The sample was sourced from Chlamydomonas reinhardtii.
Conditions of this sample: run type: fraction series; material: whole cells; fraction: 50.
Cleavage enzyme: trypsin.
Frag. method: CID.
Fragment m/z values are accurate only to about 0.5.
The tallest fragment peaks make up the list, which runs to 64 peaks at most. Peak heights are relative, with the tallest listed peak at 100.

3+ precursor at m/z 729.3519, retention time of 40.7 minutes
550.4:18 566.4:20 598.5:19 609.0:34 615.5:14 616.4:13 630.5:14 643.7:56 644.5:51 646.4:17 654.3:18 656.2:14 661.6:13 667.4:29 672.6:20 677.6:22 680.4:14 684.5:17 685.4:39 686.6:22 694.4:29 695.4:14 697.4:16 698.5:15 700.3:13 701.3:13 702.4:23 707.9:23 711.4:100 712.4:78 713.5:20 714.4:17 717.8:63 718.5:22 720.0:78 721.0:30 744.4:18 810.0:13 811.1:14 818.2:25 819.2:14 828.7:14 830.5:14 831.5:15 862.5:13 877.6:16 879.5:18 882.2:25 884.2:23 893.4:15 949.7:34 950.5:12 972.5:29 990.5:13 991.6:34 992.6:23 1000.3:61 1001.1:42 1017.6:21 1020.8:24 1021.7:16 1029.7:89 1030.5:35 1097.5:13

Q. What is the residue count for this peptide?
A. Peptide length = 18 residues.

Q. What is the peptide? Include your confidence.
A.
  KC(+57.02)LELFAEVAENKDDYNK, probability 0.99

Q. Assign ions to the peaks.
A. y5 = 654.3, y10^2+ = 598.5, y14^2+ = 828.7, y16^2+ = 949.7, y17^2+ = 1029.7, b7 = 862.5, b8 = 991.6, b15^2+ = 882.2, b8 M+1 = 992.6